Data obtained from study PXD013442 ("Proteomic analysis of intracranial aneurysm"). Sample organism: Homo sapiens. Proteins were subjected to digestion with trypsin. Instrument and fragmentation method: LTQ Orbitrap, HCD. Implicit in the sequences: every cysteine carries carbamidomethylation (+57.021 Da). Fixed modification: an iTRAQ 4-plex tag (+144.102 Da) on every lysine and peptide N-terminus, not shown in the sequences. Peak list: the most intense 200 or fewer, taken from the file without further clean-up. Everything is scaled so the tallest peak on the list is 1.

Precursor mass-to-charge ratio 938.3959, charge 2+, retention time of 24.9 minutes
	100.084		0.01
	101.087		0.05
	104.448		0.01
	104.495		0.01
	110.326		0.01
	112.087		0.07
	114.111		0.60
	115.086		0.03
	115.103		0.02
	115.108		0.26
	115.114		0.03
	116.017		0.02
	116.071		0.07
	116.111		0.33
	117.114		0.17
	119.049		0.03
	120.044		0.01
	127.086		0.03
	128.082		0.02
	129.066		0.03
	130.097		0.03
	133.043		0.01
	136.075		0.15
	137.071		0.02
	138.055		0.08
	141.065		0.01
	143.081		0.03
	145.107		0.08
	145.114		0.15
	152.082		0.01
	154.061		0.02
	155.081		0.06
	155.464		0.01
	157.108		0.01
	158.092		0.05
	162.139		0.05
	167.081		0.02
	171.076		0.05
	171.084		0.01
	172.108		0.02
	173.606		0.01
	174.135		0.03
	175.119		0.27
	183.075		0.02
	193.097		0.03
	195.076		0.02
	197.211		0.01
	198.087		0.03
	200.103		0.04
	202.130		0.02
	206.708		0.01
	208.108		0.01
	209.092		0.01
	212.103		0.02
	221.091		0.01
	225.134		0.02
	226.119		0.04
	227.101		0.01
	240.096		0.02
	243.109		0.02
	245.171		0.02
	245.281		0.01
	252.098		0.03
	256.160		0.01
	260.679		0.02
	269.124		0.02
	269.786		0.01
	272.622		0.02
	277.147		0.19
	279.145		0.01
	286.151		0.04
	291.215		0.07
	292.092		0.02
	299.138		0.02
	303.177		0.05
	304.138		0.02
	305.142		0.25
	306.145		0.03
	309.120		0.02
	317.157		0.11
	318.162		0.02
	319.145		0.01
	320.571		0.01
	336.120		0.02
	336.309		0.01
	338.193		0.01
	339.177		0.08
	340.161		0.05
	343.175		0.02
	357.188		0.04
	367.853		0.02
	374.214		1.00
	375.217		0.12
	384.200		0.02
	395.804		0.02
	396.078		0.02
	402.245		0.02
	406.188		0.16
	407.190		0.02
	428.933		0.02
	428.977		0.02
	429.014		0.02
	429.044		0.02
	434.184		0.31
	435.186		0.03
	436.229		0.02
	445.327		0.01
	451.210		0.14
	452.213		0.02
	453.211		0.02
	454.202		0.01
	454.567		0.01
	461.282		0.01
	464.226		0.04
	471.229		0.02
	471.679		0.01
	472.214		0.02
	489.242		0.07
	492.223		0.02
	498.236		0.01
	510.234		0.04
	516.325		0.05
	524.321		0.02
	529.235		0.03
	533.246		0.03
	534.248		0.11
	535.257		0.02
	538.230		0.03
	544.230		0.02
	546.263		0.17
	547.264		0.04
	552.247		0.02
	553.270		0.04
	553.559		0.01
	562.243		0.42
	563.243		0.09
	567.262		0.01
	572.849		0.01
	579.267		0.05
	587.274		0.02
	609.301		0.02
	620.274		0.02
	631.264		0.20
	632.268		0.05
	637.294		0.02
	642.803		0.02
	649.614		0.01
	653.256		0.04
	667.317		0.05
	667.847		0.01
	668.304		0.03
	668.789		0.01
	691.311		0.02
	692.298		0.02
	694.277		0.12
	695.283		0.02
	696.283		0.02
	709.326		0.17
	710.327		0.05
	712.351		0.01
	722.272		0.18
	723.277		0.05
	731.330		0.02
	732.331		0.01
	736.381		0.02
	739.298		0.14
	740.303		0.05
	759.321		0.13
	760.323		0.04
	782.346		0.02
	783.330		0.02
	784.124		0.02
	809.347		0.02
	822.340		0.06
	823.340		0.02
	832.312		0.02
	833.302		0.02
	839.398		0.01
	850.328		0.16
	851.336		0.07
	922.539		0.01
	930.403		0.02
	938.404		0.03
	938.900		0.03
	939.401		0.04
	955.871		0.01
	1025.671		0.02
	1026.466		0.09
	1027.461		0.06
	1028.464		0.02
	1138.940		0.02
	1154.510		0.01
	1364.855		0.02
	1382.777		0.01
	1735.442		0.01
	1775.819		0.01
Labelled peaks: y1 +R at 175.119 | y2 +Q at 303.177 | y3 +A at 374.214 | y4 +D at 489.242 | y5 +G at 546.263 | y6 +Y at 709.326 | y9 +PGY at 1026.466 | b1 +C at 305.142 | b2 +E at 434.184 | b3 +Q at 562.243 | b4 +C at 722.272 | b5 +Q at 850.328 | y1-H2O at 157.108 | y1-NH3 at 158.092 | y2-NH3 at 286.151 | y3-NH3 at 357.188 | y4-H2O at 471.229 | y4-NH3 at 472.214 | y5-NH3 at 529.235 | y6-H2O at 691.311 | y6-NH3 at 692.298 | b3-H2O at 544.230 | b5-H2O at 832.312 | b5-NH3 at 833.302 | a1 at 277.147 | a2 at 406.188 | a3 at 534.248 | a4 at 694.277 | a5 at 822.340 | precursor 2+ at 938.404 | internal PG-CO at 127.086 | internal PG at 155.081 | internal AQ-CO at 172.108 | internal GY-CO at 193.097 | internal AQ at 200.103 | internal GY at 221.091 | internal QP at 226.119 | internal YGD at 336.120 | internal PGYYG at 538.230 | internal PGYYGD at 653.256 | immonium R-NH3 at 112.087 | immonium C(cam) at 133.043 | immonium Y at 136.075 | reporter ion at 114.111 | reporter ion at 115.103 | reporter ion at 115.108 | reporter ion at 115.114 | reporter ion at 116.111 | reporter ion at 117.114 | b1 13C at 306.145 | y3 13C at 375.217 | a2 13C at 407.190 | b2 13C at 435.186 | y5 13C at 547.264 | b3 13C at 563.243 | a4 13C at 695.283 | y6 13C at 710.327 | b4 13C at 723.277 | a5 13C at 823.340 | b5 13C at 851.336 | precursor 2+ 13C at 938.900 | precursor 2+ 13C2 at 939.401 | y9 13C at 1027.461 | y9 13C2 at 1028.464
Proposed sequence: CEQCQPGYYGDAQR (prob. 99%)
Chemical formula: C74[13C]3H114N23[15N]O27S2; Precursor mass error: -1.3 ppm; Bonds covered: 11 of 13; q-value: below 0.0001